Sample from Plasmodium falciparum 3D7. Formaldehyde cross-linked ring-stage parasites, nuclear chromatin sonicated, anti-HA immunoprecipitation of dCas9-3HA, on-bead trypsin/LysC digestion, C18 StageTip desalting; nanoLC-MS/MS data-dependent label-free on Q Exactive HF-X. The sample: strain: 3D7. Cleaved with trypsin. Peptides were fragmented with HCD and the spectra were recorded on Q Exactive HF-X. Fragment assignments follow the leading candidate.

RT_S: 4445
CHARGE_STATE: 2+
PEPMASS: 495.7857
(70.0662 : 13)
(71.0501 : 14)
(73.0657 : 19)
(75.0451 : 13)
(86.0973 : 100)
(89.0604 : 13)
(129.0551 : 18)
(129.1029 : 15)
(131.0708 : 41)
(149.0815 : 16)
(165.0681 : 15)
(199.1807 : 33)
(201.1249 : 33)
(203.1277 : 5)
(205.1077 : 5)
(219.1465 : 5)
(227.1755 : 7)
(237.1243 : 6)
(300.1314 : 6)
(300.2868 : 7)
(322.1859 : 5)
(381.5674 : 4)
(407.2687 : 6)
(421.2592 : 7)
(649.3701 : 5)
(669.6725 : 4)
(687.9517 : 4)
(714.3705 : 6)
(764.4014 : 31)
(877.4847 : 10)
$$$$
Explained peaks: Imm-L/I = 86.0973 | a2 = 199.1807 | b2 = 227.1755 | y2 = 322.1859 | y3 = 421.2592 | y5 = 649.3701 | y6 = 764.4014 | y7 = 877.4847
Suggested sequence: IIDLDVFR, high
Theoretical neutral mass: 989.5546 Da
Intensity explained: 42%
Bond coverage: 5 of 7
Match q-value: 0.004
Protein match: TBC domain-containing protein, putative (PF3D7_1230000, A0A144A0A3)
Position in protein: 141-148
Organism: Plasmodium falciparum
Residues whose order the peaks leave open: L4-D5, F7-R8